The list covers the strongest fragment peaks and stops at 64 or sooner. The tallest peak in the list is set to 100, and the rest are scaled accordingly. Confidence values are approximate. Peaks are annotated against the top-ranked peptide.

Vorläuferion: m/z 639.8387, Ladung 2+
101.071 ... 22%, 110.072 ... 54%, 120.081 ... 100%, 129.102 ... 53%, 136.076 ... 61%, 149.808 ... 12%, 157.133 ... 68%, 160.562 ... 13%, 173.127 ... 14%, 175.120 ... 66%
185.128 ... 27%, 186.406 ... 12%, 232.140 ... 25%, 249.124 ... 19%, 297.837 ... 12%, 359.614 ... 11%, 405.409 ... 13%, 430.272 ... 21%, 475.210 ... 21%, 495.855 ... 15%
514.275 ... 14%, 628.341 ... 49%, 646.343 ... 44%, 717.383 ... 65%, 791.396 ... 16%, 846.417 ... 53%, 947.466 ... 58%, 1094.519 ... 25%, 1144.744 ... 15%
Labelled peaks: 175.120 [y1 +R], 232.140 [y2 +G], 430.272 [y4 +VV], 646.343 [y6 +SE], 717.383 [y7 +A], 846.417 [y8 +E], 947.466 [y9 +T], 1094.519 [y10 +F], 185.128 [b2 +AI], 628.341 [y6-H2O], 157.133 [a2], 120.081 [Imm-F]
Candidate: AIFTEASEVVGR
Reliability: 99%
Modified residues: none; Formula: C56H91N15O19; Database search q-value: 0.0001; Protein's organism: Toxoplasma gondii; Observed mass: 1277.663 Da

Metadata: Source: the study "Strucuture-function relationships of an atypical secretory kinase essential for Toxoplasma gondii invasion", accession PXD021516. The biological material was derived from Toxoplasma gondii GT1. RON4 immunoprecipitate run into SDS-PAGE gel, in-gel trypsin digestion, nanoLC (Easy nLC 1000, C18) on Q Exactive Plus Orbitrap. The digesting enzyme was trypsin. Recorded on Q Exactive Plus.